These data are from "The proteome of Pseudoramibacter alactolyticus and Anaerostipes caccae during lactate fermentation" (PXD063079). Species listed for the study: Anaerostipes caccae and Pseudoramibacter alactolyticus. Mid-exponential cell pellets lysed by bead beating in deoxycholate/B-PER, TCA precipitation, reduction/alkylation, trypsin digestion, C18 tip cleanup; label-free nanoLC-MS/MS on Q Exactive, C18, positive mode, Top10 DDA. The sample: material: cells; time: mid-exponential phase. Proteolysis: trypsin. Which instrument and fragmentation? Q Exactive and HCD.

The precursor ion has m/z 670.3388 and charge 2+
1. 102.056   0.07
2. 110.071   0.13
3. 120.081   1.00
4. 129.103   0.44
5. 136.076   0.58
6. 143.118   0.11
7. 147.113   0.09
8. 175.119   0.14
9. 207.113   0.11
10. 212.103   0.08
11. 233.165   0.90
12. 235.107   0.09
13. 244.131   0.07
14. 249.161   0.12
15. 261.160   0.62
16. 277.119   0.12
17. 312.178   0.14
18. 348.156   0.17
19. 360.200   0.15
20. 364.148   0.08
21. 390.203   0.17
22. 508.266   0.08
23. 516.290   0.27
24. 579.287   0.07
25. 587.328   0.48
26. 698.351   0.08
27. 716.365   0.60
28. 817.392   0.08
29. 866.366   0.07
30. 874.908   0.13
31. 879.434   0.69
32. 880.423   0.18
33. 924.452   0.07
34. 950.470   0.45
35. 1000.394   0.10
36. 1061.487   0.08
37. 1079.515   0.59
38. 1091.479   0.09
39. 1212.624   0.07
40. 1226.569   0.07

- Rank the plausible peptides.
  LFEAYEAGVANR (confidence 0.99)

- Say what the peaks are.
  {"175.119": "y1", "360.200": "y3", "516.290": "y5", "587.328": "y6", "716.365": "y7", "879.434": "y8", "950.470": "y9", "1079.515": "y10", "261.160": "b2", "390.203": "b3", "233.165": "a2", "207.113": "AY-CO internal", "235.107": "AY internal", "277.119": "FE internal", "348.156": "FEA internal", "364.148": "EAY internal", "102.056": "imm E", "120.081": "imm F", "136.076": "imm Y"}

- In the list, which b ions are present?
  b2 and b3.

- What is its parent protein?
  DAK2 domain protein (ANACAC_02144, B0MFP5, Anaerostipes caccae), residues 107 to 118.

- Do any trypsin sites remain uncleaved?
  No missed sites.

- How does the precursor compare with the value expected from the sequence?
  With a calculated m/z of 670.3357, the error comes to +4.6 ppm.